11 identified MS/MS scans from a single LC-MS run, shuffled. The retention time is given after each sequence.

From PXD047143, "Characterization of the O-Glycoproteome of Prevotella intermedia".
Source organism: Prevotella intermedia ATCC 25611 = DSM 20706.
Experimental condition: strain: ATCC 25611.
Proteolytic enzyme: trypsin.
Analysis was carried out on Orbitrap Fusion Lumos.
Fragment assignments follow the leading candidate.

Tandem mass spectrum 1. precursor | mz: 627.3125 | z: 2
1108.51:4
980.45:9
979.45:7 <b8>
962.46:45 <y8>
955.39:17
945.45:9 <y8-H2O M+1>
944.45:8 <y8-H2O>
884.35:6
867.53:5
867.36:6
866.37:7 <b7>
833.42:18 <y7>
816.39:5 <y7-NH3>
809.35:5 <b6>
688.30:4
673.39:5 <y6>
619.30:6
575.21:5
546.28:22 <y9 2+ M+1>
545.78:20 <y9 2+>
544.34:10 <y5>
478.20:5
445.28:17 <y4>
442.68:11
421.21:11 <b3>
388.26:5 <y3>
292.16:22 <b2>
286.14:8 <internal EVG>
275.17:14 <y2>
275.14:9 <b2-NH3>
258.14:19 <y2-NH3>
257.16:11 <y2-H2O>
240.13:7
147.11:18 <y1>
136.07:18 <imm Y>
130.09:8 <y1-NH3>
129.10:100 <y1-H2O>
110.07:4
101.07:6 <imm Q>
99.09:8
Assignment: YKEC(cam)EVGIQK
Probability: 99%
tR = 22.3 min

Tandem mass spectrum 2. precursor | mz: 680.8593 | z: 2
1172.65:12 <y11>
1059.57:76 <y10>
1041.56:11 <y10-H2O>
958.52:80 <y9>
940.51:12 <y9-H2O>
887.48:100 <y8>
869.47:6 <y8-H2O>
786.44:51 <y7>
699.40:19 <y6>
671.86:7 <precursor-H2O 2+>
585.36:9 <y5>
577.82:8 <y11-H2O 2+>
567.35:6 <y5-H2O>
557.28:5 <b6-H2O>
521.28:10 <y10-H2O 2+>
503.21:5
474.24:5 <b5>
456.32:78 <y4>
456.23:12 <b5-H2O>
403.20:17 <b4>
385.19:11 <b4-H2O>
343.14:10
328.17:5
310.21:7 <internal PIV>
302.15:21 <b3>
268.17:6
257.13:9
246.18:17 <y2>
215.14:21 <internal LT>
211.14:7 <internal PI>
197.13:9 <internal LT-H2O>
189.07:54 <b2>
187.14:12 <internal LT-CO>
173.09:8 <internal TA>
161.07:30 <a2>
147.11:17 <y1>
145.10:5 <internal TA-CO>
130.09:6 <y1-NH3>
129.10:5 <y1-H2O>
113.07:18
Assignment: GMLTATSNEPIVK
Probability: 99%
tR = 34.1 min

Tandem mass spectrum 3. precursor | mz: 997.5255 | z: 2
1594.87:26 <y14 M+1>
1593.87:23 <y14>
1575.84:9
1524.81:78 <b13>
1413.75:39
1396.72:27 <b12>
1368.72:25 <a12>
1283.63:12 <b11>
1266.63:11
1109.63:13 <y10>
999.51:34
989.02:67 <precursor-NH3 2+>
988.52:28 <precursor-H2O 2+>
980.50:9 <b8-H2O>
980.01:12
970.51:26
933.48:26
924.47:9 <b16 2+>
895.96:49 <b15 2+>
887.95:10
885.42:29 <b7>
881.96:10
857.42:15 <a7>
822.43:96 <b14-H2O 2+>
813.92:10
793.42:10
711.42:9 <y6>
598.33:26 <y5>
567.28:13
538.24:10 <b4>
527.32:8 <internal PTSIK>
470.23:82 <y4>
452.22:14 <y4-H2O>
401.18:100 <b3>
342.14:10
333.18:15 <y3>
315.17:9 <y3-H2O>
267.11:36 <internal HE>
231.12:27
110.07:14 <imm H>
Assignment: REDHTFVLPTSIKHEGK
Probability: 99%
tR = 26.1 min

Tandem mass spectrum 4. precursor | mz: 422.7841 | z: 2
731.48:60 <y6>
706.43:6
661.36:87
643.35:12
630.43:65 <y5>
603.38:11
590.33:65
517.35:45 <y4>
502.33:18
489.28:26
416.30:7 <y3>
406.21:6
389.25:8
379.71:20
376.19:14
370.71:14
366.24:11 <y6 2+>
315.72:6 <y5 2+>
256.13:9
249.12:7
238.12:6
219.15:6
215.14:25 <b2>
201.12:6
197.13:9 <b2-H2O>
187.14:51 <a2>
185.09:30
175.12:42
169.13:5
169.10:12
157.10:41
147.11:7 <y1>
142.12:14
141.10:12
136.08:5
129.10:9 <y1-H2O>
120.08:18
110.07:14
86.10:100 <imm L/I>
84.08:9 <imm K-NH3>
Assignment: ITITLRK
Probability: 95%
tR = 26.4 min

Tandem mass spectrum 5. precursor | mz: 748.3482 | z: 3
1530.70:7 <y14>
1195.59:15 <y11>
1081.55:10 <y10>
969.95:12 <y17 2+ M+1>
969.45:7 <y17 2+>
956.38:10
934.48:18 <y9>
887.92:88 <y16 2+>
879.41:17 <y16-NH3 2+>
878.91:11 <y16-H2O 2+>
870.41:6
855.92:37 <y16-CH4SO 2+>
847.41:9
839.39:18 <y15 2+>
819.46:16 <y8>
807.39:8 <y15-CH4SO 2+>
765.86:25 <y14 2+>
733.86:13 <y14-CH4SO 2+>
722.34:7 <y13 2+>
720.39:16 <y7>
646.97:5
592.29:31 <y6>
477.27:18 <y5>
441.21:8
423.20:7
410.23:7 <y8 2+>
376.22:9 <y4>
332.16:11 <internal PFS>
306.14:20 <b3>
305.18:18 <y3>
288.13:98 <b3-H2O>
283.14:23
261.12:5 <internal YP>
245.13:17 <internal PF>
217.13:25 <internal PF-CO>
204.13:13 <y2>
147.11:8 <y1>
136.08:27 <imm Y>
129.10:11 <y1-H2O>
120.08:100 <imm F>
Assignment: GTFYPFSTM(ox)NFDVKDTATGK
Probability: 99%
tR = 42.7 min

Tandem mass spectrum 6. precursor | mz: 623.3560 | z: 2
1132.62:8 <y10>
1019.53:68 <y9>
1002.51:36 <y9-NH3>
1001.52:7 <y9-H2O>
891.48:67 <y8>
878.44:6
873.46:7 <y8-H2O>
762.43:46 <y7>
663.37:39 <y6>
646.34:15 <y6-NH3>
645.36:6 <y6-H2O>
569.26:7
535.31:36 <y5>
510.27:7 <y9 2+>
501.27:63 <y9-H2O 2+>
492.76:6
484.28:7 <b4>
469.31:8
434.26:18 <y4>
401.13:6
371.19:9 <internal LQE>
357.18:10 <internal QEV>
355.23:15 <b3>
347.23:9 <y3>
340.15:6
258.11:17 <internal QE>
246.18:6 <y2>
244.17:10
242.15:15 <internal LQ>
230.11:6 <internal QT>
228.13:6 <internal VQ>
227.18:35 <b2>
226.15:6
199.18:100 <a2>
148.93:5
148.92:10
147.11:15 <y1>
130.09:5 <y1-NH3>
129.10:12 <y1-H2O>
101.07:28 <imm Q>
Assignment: LLQEVQTSTVK
Probability: 99%
tR = 29.4 min

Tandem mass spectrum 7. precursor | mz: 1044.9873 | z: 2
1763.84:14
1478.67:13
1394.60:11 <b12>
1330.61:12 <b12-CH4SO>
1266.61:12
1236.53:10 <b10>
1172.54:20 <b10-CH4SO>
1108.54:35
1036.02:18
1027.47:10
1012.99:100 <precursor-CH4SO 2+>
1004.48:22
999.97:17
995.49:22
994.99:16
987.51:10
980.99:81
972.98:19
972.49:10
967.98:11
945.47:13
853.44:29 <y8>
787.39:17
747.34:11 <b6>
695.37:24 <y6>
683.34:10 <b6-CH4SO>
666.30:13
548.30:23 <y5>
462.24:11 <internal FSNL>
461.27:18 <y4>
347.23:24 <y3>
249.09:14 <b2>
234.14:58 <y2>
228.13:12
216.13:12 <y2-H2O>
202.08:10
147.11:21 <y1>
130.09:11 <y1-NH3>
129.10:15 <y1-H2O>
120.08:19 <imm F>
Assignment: M(ox)TNIDRLM(ox)NDGTFSNLSK
Probability: 99%
tR = 33.8 min

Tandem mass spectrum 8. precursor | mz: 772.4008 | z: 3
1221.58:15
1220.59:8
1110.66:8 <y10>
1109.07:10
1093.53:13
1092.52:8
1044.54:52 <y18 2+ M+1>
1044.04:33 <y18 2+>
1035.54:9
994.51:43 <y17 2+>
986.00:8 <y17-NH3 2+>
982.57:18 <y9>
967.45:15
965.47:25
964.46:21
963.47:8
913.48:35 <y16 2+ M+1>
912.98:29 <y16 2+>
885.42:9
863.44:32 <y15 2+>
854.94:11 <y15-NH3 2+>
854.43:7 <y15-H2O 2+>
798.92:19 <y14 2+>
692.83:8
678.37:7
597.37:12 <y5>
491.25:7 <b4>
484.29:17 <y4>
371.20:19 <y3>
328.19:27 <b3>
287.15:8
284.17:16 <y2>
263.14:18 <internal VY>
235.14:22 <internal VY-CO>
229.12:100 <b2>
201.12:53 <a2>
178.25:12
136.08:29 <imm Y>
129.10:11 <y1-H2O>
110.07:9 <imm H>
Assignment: VEVYVENQEDKSGQLILSHK
Probability: 99%
tR = 32.4 min

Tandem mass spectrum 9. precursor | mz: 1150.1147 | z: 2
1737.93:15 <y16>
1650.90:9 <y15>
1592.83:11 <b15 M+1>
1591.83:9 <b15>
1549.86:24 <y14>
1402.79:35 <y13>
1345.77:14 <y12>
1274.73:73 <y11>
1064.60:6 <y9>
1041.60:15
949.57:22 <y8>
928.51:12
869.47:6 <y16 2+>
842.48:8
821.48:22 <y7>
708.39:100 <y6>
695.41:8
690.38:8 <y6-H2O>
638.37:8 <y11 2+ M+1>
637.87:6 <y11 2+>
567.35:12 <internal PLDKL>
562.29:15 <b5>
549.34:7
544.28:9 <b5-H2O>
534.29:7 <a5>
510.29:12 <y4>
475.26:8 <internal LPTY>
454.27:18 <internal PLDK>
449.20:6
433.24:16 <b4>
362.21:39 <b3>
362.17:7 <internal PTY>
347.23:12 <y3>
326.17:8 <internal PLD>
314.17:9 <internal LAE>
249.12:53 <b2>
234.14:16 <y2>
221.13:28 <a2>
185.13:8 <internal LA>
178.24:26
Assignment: TFLAESTFGAPLDKLPTYLSK
Probability: 99%
tR = 51.5 min

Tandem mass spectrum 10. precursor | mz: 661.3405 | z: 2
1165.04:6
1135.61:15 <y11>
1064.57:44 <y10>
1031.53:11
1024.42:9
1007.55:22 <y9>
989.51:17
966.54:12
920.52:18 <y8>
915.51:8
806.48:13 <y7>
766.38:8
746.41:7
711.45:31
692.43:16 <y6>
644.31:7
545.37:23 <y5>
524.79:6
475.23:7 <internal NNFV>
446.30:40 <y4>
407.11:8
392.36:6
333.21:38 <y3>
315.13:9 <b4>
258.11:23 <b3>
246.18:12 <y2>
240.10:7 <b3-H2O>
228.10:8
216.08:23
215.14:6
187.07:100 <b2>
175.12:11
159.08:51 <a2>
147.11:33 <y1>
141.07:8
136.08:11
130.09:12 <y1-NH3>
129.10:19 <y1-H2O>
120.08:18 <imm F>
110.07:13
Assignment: DAAGSNNFVLSVK
Probability: 99%
tR = 39.6 min

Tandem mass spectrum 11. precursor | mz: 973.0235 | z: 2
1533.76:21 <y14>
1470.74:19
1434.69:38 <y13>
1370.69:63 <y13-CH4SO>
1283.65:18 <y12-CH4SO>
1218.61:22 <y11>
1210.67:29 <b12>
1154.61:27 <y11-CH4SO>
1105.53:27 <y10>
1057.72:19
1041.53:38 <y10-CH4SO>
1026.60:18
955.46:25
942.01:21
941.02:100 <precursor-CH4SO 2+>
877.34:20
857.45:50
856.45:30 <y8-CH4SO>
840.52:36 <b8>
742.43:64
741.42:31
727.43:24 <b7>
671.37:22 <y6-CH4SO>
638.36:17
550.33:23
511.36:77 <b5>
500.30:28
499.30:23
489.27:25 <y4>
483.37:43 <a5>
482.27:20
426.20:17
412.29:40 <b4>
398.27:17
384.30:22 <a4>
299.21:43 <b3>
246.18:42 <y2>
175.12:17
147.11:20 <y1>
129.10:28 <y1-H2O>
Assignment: KGILVSEINAGQM(ox)VQDVK
Probability: 99%
tR = 34.5 min